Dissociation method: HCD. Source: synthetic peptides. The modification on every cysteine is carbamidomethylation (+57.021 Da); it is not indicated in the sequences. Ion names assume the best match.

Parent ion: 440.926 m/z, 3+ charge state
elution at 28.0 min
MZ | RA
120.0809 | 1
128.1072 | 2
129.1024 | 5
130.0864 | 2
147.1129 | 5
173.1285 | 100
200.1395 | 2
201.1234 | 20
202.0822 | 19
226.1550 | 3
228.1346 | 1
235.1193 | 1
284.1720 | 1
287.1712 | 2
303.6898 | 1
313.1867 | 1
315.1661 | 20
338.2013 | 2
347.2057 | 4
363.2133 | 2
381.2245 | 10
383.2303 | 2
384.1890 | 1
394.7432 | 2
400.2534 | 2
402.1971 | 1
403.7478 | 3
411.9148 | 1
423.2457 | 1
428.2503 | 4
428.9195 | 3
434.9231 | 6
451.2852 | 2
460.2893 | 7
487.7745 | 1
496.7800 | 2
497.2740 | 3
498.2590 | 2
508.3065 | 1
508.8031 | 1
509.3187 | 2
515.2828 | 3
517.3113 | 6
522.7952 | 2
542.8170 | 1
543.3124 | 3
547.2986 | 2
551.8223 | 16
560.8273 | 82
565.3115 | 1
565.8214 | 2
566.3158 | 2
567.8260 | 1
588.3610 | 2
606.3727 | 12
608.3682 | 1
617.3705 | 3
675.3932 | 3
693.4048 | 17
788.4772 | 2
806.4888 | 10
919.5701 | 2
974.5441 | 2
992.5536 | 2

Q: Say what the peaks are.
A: y1-18 at 129.1024 | y1-17 at 130.0864 | y1 at 147.1129 | a2 at 173.1285 | int NL-28 at 200.1395 | b2 at 201.1234 | int SN at 202.0822 | int PK at 226.1550 | int NL at 228.1346 | int PH at 235.1193 | y2 at 284.1720 | y5^2 at 303.6898 | int SPK at 313.1867 | int LSN at 315.1661 | y6-18^2 at 338.2013 | y6^2 at 347.2057 | y3-18 at 363.2133 | y3 at 381.2245 | b4-18 at 384.1890 | y7-18^2 at 394.7432 | b4 at 402.1971 | y7^2 at 403.7478 | y11^3 at 411.9148 | int LSNL at 428.2503 | parent-18^3 at 434.9231 | y8-18^2 at 451.2852 | y8^2 at 460.2893 | b5-18 at 497.2740 | b5-17 at 498.2590 | y9-18^2 at 508.3065 | y9-17^2 at 508.8031 | y4 at 509.3187 | b5 at 515.2828 | y9^2 at 517.3113 | y10-18^2 at 551.8223 | y10^2 at 560.8273 | y5 at 606.3727 | y11-18^2 at 608.3682 | y11^2 at 617.3705 | y6-18 at 675.3932 | y6 at 693.4048 | y7-18 at 788.4772 | y7 at 806.4888 | y8 at 919.5701

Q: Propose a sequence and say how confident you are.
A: SLSNLLSPKPHK, confident, 99%